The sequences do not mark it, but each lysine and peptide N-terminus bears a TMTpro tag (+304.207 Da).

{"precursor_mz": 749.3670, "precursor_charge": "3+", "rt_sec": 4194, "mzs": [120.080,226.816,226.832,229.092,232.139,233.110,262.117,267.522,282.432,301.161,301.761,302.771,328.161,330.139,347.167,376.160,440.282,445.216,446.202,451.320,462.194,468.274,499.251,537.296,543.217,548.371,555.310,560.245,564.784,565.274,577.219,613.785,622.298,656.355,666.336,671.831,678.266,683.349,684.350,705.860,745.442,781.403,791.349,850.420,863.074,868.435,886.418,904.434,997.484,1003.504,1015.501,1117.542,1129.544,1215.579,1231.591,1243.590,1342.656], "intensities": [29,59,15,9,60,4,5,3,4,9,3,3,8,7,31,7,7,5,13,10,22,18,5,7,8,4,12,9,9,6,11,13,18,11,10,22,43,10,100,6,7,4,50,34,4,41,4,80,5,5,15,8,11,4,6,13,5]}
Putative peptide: YSEPSFNNVIITDDN[Deamidated]GR
Confidence: firm, 99%
Monoisotopic mass: 2245.0823 Da; Bonds covered: 15 of 16; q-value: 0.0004; Protein match: Prepilin-type N-terminal cleavage/methylation domain-containing protein (Bd2724, Q6MJP6)
Annotation:
* 684.350 = b3
* 904.434 = y8
* 232.139 = y2
* 791.349 = y7
* 678.266 = y6
* 868.435 = b5
* 850.420 = b5-H2O
* 347.167 = y3
* 120.080 = immonium F
* 462.194 = y4
* 468.274 = b1
* 1015.501 = b6
* 1243.590 = b8
* 446.202 = internal PSFN
* 555.310 = b2
* 577.219 = y5
* 656.355 = a3
* 1129.544 = b7
* 666.336 = b3-H2O
* 229.092 = internal NN
* 560.245 = internal PSFNN
* 1117.542 = y10
* 328.161 = internal NNV
* 330.139 = y3-NH3
* 537.296 = b2-H2O
* 440.282 = a1
* 376.160 = internal FNN
* 1231.591 = y11
* 1003.504 = y9
* 1342.656 = b9
* 997.484 = b6-H2O
* 262.117 = internal FN
* 781.403 = b4
* 886.418 = y8-H2O

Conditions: Cleavage enzyme: trypsin. Mass spectrometer used: Orbitrap Fusion Lumos.